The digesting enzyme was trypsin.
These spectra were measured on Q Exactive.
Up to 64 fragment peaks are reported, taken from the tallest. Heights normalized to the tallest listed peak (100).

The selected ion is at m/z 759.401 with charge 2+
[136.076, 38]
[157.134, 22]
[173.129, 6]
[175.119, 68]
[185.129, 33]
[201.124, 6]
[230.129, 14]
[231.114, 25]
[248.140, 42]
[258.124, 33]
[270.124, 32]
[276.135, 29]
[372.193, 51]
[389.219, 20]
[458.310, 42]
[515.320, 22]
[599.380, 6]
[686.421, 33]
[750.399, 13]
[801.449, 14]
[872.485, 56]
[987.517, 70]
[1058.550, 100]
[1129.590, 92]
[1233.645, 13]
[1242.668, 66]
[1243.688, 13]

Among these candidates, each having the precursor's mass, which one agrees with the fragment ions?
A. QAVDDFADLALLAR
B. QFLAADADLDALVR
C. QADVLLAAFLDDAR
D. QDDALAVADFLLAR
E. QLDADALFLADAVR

Answer: B (QFLAADADLDALVR). The b and y ions that match come to 1 for A, 11 for B, 1 for C, 1 for D and 3 for E.

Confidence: 0.99
Explained peaks: {"y_1": 175.119, "y_4": 458.310, "y_6": 686.421, "y_7": 801.449, "y_8": 872.485, "y_9": 987.517, "y_10": 1058.550, "y_11": 1129.590, "y_12": 1242.668, "b_2": 276.135, "b_3": 389.219, "b_2-H2O": 258.124, "b_3-NH3": 372.193, "a_2": 248.140, "precursor-H2O^2": 750.399, "internal-LA-CO": 157.134, "internal-LA": 185.129}